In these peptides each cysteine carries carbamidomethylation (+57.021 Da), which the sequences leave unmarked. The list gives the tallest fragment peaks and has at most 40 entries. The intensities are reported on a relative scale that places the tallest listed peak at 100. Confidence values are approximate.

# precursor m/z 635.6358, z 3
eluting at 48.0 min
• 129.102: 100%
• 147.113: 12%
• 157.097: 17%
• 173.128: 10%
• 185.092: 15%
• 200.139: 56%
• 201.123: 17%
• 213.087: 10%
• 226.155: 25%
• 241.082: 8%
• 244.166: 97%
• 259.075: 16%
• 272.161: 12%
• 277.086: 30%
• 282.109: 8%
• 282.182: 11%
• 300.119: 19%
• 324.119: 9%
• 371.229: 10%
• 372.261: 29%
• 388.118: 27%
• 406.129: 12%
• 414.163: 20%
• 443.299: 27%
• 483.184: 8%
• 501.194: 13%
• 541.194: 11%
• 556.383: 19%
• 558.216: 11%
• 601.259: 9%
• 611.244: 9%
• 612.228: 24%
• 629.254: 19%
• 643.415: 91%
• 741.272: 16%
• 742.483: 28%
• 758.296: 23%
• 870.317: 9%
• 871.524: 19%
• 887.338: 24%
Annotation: 147.113 y1, 244.166 y2, 372.261 y3, 443.299 y4, 556.383 y5, 643.415 y6, 742.483 y7, 871.524 y8, 185.092 b2, 300.119 b3, 414.163 b4, 501.194 b5, 558.216 b6, 629.254 b7, 758.296 b8, 887.338 b9, 129.102 y1-H2O, 226.155 y2-H2O, 282.109 b3-H2O, 483.184 b5-H2O, 541.194 b6-NH3, 611.244 b7-H2O, 612.228 b7-NH3, 741.272 b8-NH3, 870.317 b9-NH3, 157.097 a2, 601.259 a7, 173.128 internal SL-CO, 200.139 internal AK, 201.123 internal SL, 259.075 internal EM(+15.99)-H2O, 272.161 internal SLA, 277.086 internal EM(+15.99), 371.229 internal VSLA, 388.118 internal EEM(+15.99)-H2O, 406.129 internal EEM(+15.99)
Call: PSDNSGAEEM(+15.99)EVSLAKPK - 0.99
Precursor error: +1.2 ppm | Matched intensity: 96% | Backbone bonds with an ion: 16 of 17 | Protein match: RAC-alpha serine/threonine-protein kinase (AKT1, P31749) | Location: 125-142 | Organism: Homo sapiens

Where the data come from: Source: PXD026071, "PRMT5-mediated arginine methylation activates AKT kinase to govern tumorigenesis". The sample is from Homo sapiens. Experimental condition: strain: HEK293T; material: cells; genotype: HA-AKT1 overexpression; time: 48 h post transfection; extract: HA immunoprecipitation, AKT1 gel band. Proteolysis was carried out with trypsin. Fragmentation was carried out by HCD, with Orbitrap Fusion Lumos as the instrument.